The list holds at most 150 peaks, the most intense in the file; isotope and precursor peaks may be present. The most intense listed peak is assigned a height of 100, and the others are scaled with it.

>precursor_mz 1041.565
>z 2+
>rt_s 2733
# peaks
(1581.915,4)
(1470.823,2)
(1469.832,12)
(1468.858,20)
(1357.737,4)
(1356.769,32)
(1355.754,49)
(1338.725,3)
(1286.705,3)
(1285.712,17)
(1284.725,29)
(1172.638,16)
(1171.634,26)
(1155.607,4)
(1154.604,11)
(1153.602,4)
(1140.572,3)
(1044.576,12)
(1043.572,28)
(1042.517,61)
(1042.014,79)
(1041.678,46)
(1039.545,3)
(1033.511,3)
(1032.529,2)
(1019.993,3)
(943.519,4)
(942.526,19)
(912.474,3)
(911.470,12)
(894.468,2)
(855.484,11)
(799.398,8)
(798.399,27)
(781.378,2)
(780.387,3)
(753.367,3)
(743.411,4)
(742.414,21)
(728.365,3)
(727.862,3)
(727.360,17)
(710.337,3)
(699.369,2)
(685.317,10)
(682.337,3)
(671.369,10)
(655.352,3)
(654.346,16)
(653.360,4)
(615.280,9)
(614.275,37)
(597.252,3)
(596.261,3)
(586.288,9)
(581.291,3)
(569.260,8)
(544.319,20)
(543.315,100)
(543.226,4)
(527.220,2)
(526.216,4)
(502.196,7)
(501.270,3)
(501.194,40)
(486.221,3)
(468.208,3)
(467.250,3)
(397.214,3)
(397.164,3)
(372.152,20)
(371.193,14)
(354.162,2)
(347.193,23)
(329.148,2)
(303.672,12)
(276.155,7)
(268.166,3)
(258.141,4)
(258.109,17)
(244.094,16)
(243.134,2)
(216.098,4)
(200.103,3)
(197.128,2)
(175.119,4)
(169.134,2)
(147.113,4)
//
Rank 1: D[Carbamidomethyl]AQELIALQASLTQPVAEK
Estimated confidence: 0.50
Close rivals: [Carbamidomethyl]-DAQELIALQASLTQPVAEK (0.20)
The site of the modification is ambiguous.
Observed mass: 2081.115 Da
Fragment assignments (first sequence):
ion	m/z
y1	147.113
PV-28 internal	169.134
PV internal	197.128
AQ internal	200.103
a2	216.098
EL internal	243.134
b2	244.094
QE internal	258.109
y2-18	258.141
PVA internal	268.166
y2	276.155
AQE internal	329.148
y3	347.193
QEL internal	371.193
b3	372.152
b4	501.194
b4+i	502.196
y5	543.315
y5+i	544.319
b5-18	596.261
b5-17	597.252
b5	614.275
b5+i	615.280
y6-18	653.360
y6-17	654.346
y6-17+i	655.352
y6	671.369
a6	699.369
b6-17	710.337
b6	727.360
b6+i	728.365
b7-18	780.387
b7-17	781.378
b7	798.399
b7+i	799.398
b8-17	894.468
b9	1039.545
y10	1043.572
y10+i	1044.576
y11-17	1154.604
y11-17+i	1155.607
y11	1171.634
y11+i	1172.638
y12	1284.725
y13-17	1338.725
y13	1355.754
y13+i	1356.769
y15	1581.915

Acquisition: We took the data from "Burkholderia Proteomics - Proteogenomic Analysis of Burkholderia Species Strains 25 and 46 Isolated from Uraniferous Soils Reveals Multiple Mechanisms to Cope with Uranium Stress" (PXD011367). Sample origin: Burkholderia sp. H5.7(2011). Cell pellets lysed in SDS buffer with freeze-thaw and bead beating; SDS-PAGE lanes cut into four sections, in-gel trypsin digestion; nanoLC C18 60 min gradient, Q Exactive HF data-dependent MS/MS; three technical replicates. Sample details: strain: SRS-46; genome: SAMN08567954; material: cells; treatment: uranyl nitrate; dose: 1000 µM uranium; time: 1 day; medium: 4 M medium with 0.04% yeast extract. The protein sample was treated with trypsin for digestion.